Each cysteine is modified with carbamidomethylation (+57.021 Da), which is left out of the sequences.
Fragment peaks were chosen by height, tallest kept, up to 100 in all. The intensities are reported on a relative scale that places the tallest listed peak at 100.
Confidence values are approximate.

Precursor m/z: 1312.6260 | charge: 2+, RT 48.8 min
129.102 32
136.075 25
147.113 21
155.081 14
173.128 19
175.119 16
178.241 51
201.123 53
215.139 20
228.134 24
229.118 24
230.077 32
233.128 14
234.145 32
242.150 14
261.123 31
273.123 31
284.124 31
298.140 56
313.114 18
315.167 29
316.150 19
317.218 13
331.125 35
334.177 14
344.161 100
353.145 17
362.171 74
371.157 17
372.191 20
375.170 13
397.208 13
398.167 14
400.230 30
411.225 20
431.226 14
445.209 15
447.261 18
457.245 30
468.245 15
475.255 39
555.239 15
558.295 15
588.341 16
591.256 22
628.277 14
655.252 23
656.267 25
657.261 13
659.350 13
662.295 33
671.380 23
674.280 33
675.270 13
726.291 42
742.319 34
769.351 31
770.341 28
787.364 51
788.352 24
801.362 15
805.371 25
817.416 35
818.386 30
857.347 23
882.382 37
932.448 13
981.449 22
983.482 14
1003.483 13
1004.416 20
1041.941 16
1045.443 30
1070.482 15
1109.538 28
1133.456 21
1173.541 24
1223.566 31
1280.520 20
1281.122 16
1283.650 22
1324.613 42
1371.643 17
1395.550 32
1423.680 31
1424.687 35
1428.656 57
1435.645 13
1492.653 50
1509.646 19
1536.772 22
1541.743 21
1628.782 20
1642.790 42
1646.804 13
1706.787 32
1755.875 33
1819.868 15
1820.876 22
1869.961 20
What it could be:
  DNTPYTIITIGFDKYGVACNM[Oxidation]SK (uncertain, 50%)
  DNTPYTIITLGFDKYGVACNM[Oxidation]SK (uncertain, 50%)
Measured neutral mass: 2623.237 Da
Assignments, assuming the first: 147.11 -> y1 +K, 234.15 -> y2 +S, 655.25 -> y5 +CNM[Oxidation], 726.29 -> y6 +A, 882.38 -> y8 +GV, 1045.44 -> y9 +Y, 1173.54 -> y10 +K, 1435.65 -> y12 +FD, 1492.65 -> y13 +G, 1706.79 -> y15 +TI, 1819.87 -> y16 +I, 230.08 -> b2 +DN, 331.13 -> b3 +T, 805.37 -> b7, 129.10 -> y1-H2O, 431.23 -> y4-CH4SO, 591.26 -> y5-CH4SO, 662.30 -> y6-CH4SO, 818.39 -> y8-CH4SO, 981.45 -> y9-CH4SO, 1109.54 -> y10-CH4SO, 1371.64 -> y12-CH4SO, 1428.66 -> y13-CH4SO, 1541.74 -> y14-CH4SO, 1642.79 -> y15-CH4SO, 1755.88 -> y16-CH4SO, 313.11 -> b3-H2O, 674.28 -> b6-H2O, 787.36 -> b7-H2O, 788.35 -> b7-NH3, 228.13 -> internal GVA, 344.16 -> internal TPY-H2O, 362.17 -> internal TPY, 475.26 -> internal PYTI, 588.34 -> internal PYTII, 136.08 -> immonium Y, 1820.88 -> y16 M+1
Apparently also in the isolation window: EVSLNPGESTTIDFEFDNCAYSK (2+, m/z 1312.08): 229.12 -> b2, 316.15 -> b3, 397.21 -> y3, 468.25 -> y4, 628.28 -> y5, 742.32 -> y6, 857.35 -> y7, 1004.42 -> y8, 1133.46 -> y9, 1280.52 -> y10, 1395.55 -> y11

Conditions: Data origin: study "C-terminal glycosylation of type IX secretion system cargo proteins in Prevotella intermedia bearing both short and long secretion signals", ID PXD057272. The sample material stems from Prevotella intermedia ATCC 25611 = DSM 20706. Recorded for this sample: strain: ATCC 25611; medium: brain-heart infusion and tryptic soy broth with hemin, vitamin K and cysteine; time: 24 h growth. The proteins were cleaved with trypsin. Instrument used: Orbitrap Fusion Lumos.